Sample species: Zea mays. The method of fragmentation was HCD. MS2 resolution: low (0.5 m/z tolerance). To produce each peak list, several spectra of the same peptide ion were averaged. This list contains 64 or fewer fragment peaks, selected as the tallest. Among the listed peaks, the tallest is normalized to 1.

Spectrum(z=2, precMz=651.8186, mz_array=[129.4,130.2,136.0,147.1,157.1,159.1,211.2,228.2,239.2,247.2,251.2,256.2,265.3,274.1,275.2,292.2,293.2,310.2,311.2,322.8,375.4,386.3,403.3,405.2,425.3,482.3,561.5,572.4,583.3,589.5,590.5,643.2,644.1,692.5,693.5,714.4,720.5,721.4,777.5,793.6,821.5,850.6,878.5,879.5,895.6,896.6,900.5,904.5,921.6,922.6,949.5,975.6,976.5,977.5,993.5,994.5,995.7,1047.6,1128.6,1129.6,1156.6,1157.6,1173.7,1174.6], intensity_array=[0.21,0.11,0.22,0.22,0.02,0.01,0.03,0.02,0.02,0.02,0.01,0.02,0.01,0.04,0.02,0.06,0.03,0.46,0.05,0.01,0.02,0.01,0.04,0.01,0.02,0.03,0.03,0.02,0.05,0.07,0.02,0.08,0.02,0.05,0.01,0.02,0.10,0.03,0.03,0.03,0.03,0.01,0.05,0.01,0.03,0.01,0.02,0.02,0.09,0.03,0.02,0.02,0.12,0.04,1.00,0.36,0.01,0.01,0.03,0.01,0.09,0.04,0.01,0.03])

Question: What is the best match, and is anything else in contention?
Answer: RVFWMTGDYK [99%]

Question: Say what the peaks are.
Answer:
| m/z | ion |
|---|---|
| 147.1 | y1 +K |
| 310.2 | y2 +Y |
| 482.3 | y4 +GD |
| 583.3 | y5 +T |
| 714.4 | y6 +M |
| 900.5 | y7 +W |
| 403.3 | b3 +RVF |
| 589.5 | b4 +W |
| 720.5 | b5 +M |
| 821.5 | b6 +T |
| 878.5 | b7 +G |
| 993.5 | b8 +D |
| 1156.6 | b9 +Y |
| 572.4 | b4-NH3 |
| 975.6 | b8-H2O |
| 976.5 | b8-NH3 |
| 561.5 | a4 |
| 692.5 | a5 |
| 643.2 | prec-H2O++ |
| 136.0 | imm. Y |
| 159.1 | imm. W |
| 590.5 | b4 isotope |
| 721.4 | b5 isotope |
| 879.5 | b7 isotope |
| 977.5 | b8-NH3 isotope |
| 994.5 | b8 isotope |
| 1157.6 | b9 isotope |

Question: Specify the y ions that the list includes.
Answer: y1, y2, y4, y5, y6 and y7.

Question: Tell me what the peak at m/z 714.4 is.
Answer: What appears at m/z 714.4 is y6, namely the last 6 residues (MTGDYK), charge 1+.